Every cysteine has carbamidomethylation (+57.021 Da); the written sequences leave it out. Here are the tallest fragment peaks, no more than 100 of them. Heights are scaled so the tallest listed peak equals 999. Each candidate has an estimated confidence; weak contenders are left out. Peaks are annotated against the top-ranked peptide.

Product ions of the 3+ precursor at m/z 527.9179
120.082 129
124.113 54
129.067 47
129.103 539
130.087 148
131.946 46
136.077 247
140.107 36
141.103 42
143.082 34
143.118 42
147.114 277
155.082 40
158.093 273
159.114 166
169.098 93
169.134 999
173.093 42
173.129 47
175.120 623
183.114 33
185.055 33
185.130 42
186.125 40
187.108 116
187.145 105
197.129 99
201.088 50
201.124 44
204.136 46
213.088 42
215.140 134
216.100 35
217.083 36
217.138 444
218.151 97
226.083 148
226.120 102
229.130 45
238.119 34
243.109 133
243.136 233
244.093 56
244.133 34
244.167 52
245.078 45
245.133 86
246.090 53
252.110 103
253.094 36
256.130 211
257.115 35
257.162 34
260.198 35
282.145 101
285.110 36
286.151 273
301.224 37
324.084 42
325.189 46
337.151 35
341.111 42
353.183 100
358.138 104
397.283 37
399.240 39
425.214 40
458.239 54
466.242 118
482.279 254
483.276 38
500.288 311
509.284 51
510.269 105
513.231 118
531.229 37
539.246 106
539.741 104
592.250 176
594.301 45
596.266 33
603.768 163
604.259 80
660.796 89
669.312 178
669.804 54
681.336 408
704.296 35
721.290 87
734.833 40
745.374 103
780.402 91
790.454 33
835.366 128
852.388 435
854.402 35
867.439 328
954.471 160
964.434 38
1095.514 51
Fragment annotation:
- 513.23: y4
- 852.39: y7 +PQN
- 1095.51: y9 +DK
- 669.31: y11++ +NQ
- 734.83: y12++ +M
- 245.13: b2 +LM
- 243.14: y2-H2O
- 835.37: y7-NH3
- 539.25: y9-H2O++
- 539.74: y9-NH3++
- 603.77: y10-NH3++
- 660.80: y11-NH3++
- 217.14: a2
Proposed sequence: LMNQDKPQNHDEL, 90%
Modifications: none | Chemical formula: C65H104N20O24S | Monoisotopic mass: 1580.7253 Da | Share of listed intensity explained: 18% | Measured neutral mass: 1580.732 Da

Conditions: The sample was prepared from Arabidopsis thaliana. Recorded for this sample: strain: Col-0; genotype: wild type; material: seedlings (cotyledons); treatment: none (no lincomycin); time: 6 days after sowing; extract: soluble protein fraction. The proteins underwent trypsin digestion. The peptides were measured on Q Exactive.